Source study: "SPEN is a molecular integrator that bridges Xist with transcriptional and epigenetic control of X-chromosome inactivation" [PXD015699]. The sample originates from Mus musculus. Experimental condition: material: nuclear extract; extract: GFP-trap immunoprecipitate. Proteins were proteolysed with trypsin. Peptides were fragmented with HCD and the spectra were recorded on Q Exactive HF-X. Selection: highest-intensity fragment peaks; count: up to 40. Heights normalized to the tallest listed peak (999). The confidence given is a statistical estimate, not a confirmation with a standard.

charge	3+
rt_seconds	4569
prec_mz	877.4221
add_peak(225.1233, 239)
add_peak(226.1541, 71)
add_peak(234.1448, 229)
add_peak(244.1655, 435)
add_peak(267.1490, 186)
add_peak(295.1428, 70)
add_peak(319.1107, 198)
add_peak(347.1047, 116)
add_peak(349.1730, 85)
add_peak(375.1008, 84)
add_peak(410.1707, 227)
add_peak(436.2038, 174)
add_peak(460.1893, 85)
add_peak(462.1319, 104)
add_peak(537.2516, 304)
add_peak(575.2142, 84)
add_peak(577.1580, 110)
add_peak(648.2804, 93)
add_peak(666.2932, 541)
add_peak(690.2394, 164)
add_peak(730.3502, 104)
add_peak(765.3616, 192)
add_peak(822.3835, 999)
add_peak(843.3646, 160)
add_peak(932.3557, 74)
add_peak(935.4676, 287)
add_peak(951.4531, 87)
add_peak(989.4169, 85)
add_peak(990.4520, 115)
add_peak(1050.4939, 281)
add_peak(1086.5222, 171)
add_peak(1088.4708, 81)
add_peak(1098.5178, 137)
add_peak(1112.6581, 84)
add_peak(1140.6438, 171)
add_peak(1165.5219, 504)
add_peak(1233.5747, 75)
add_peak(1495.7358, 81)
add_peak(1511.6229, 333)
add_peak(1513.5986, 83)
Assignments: {"y_2": 244.17, "b_3": 410.17, "a_2": 267.15, "y_10": 1086.52, "y_13-NH3++": 730.35, "y_11": 1233.57, "y_2-H2O": 226.15, "b_2": 295.14}
Sequences that fit:
- FFDLQMQMLDKFPMEGGQKDPK (90%)
Mods: none
Chemical formula: C118H180N28O34S3
Explained intensity: 17%
Cleavages seen: 5 of 21
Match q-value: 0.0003
Stretches of unproven order: L4-K11, P13-D20, P21-K22